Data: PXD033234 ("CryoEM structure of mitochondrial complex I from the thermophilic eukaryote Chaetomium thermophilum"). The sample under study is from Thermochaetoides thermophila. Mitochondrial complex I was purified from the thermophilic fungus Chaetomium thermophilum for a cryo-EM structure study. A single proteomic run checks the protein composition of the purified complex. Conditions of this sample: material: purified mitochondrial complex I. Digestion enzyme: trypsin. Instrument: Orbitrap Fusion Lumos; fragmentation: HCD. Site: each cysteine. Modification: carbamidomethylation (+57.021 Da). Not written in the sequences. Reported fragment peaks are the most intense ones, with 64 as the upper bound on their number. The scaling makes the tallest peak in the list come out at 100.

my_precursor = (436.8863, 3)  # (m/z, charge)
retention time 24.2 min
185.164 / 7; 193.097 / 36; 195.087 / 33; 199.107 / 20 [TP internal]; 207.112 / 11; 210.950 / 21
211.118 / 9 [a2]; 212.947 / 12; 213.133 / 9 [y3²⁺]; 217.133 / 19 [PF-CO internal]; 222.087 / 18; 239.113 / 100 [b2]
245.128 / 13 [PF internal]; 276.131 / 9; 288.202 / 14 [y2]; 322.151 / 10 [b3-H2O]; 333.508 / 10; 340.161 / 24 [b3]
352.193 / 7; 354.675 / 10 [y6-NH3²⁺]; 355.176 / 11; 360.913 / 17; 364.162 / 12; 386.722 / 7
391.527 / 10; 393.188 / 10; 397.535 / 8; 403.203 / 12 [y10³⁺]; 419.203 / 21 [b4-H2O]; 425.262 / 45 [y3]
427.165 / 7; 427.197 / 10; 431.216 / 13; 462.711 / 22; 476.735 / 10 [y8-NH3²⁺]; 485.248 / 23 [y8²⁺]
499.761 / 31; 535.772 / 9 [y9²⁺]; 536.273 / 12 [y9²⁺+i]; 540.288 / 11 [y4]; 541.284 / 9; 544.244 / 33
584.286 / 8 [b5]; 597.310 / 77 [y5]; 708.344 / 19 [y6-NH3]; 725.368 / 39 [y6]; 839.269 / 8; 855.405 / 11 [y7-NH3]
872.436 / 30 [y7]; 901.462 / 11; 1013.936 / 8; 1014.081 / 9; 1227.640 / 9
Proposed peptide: THTPFQGDHLR
ID confidence: 0.99
Calculated mass: 1307.6371 Da
Error: -0.0 ppm
From protein: chitin synthase (CTHT_0030060, G0S3N8)
Protein positions: 1671-1681
Residues whose order the peaks leave open: L10-R11